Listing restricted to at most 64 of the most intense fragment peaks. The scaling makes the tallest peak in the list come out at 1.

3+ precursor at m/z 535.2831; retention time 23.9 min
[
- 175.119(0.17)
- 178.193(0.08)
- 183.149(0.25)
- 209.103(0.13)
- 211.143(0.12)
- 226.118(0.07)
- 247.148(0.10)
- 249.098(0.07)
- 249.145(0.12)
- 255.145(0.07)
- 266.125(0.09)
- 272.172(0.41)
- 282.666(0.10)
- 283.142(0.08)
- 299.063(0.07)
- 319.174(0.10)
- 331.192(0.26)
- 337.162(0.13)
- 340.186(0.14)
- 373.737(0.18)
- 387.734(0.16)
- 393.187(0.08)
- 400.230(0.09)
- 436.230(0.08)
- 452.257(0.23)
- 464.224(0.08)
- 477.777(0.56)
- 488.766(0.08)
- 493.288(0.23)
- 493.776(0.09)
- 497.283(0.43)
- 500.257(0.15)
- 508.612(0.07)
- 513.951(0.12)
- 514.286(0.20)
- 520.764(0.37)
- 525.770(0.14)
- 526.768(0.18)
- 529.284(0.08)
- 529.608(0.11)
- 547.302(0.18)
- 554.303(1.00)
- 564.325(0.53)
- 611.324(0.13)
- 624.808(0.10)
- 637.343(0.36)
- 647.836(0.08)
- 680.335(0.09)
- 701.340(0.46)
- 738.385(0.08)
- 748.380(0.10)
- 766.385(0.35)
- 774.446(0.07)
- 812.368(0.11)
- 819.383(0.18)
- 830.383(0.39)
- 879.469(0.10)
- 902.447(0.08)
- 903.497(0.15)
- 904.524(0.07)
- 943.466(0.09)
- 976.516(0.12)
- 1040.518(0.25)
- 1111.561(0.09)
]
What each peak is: 175.119: y1 +R, 272.172: y2 +P, 400.230: y3 +Q, 497.283: y4 +P, 249.145: y4++, 554.303: y5 +G, 701.340: y6 +M[+15.9949], 830.383: y7 +E, 943.466: y8 +L, 1040.518: y9 +P, 520.764: y9++, 1111.561: y10 +A, 624.808: y11++ +H, 493.288: b4, 247.148: b4++, 564.325: b5 +A, 282.666: b5++, 331.192: b6++ +P, 387.734: b7++ +L, 903.497: b8 +E, 452.257: b8++, 525.770: b9++ +M[+15.9949], 255.145: y2-NH3, 637.343: y6-CH4SO, 766.385: y7-CH4SO, 812.368: y7-H2O, 879.469: y8-CH4SO, 976.516: y9-CH4SO, 488.766: y9-CH4SO++, 211.143: b2-NH3, 547.302: b5-NH3, 513.951: precursor-CH4SO+++, 529.284: precursor-H2O+++, 529.608: precursor-NH3+++, 209.103: internal-HA, 226.118: internal-PQ, 266.125: internal-QH, 283.142: internal-GPQ, 337.162: internal-QHA, 340.186: internal-PLE, 436.230: internal-VQHA, 514.286: precursor-CH4SO+++ 13C
Plausible peptides:
* KVQHAPLEM[+15.9949]GPQPR	very strong
Formula: C69H114N22O20S | Calculated mass: 1602.8300 Da | Bond coverage: 11 of 13 | Source protein: S-arrestin (SAG, P10523) | Location: 180-193 | Species: Homo sapiens | Order not shown by the fragments: K1-Q3

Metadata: The sample was taken from Homo sapiens. The sample: material: retinal pigment epithelium, organelle-enriched fraction; clinical group: early AMD (Minnesota Grading System stage 2). Proteins were proteolysed with trypsin. MS used: Orbitrap Fusion Lumos.